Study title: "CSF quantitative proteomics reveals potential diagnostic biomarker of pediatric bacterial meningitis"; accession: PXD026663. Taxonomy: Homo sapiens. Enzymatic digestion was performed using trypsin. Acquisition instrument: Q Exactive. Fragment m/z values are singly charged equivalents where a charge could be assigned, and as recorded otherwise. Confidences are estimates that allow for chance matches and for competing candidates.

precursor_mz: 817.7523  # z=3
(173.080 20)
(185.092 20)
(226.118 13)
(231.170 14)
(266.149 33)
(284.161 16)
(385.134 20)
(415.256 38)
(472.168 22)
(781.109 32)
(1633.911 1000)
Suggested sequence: EASSQAPFIASLC[Carbamidomethyl]LKSPGRFER - 40%
Fragment assignments: 185.092 is int. SP; 226.118 is y3++; 1633.911 is y14